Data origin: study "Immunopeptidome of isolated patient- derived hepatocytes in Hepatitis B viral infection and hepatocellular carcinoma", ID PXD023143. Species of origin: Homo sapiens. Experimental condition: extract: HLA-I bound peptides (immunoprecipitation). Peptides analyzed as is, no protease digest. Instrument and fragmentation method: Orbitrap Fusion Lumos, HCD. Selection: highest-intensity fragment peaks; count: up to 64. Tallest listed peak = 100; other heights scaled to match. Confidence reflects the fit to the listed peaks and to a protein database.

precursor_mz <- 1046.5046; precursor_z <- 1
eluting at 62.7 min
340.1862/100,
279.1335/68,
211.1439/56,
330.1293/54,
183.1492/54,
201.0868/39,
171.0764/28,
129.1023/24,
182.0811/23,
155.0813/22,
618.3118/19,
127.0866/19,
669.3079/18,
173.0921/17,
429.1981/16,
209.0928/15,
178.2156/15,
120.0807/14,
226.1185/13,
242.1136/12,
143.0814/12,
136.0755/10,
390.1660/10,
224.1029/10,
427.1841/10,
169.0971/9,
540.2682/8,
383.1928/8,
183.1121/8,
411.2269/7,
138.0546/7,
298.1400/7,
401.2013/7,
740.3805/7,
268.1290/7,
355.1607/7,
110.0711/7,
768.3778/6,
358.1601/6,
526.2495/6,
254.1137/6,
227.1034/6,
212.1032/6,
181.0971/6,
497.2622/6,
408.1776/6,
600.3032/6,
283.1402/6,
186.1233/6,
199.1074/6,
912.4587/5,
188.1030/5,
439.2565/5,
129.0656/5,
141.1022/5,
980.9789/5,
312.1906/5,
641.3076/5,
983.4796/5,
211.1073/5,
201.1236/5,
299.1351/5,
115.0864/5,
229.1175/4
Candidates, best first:
  AEEVPIEPY [near certain, 99%]
Modifications: none
Monoisotopic mass: 1045.4968 Da
Precursor error: +0.5 ppm
Explained intensity: 45%
Backbone bonds with an ion: 7 of 8
Observed mass: 1045.497 Da
Peaks accounted for: 182.0811 y1, 279.1335 y2, 408.1776 y3, 618.3118 y5, 201.0868 b2, 330.1293 b3, 429.1981 b4, 526.2495 b5, 768.3778 b7, 390.1660 y3-H2O, 600.3032 y5-H2O, 173.0921 a2, 401.2013 a4, 740.3805 a7, 340.1862 int. PIE, 358.1601 int. EEV, 439.2565 int. EVPI, 136.0755 Y immonium